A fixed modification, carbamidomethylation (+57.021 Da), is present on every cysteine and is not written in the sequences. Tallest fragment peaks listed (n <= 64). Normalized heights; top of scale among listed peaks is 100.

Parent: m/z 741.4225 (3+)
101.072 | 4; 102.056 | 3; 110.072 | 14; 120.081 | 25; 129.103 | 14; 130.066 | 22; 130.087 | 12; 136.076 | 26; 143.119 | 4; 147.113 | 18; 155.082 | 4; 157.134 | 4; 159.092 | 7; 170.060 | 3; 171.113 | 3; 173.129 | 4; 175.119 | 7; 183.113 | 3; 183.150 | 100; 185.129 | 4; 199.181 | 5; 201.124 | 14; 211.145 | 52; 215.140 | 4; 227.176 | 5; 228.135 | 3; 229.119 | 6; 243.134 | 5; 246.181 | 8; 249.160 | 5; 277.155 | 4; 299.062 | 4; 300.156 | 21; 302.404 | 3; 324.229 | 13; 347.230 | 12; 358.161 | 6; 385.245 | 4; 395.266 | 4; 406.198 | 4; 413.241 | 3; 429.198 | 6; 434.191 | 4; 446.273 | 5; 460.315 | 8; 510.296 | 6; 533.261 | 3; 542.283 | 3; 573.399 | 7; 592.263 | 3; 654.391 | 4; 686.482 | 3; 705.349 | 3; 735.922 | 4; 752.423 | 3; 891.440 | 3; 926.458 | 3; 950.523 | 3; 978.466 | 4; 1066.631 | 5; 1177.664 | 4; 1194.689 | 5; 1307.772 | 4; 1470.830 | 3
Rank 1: PILADIEYLQDQHLLLTVK
Conf.: 99%
Mods: none
Monoisotopic mass: 2221.2358 Da
Mass error: +4.4 ppm
Matched intensity: 78%
From protein: Phosphatidylinositol 3,4,5-trisphosphate 5-phosphatase 2 (INPPL1, O15357)
Location: 808-826
Precursor neutral mass: 2221.246 Da
Annotation:
183.150	a2
211.145	b2
136.076	imm Y
300.156	int. LAD
147.113	y1
201.124	int. TV
110.072	imm H
129.103	y1-H2O
324.229	b3
130.087	y1-NH3
347.230	y3
246.181	y2
460.315	y4
573.399	y5
510.296	b5
358.161	int. DIE
229.119	int. DI
429.198	int. ADIE
1066.631	y9
249.160	int. YL-CO
199.181	int. IL-CO
1194.689	y10
227.176	int. IL
243.134	int. IE
1307.772	y11
173.129	int. TV-CO
101.072	imm Q
185.129	int. LA
157.134	int. LA-CO
735.922	y12²⁺
277.155	int. YL
406.198	int. IEY
654.391	y11²⁺
215.140	int. LT
1177.664	y10-NH3
395.266	b4
752.423	b7
686.482	y6
102.056	imm E
413.241	int. ILAD
183.113	int. TV-H2O
1470.830	y12

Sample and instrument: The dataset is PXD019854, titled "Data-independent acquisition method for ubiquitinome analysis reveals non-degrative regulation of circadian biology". Sampled organism(s): Homo sapiens. Recorded for this sample: strain: U2OS; material: cells; treatment: MG132 (proteasome inhibitor); dose: 10 µM; time: 4 h; medium: DMEM with 10% fetal bovine serum; extract: diGly (K-ε-GG) antibody enrichment; fraction: pool P1. The proteins had been digested by trypsin. The peptide ions were fragmented by HCD; the mass spectrometer was Q Exactive.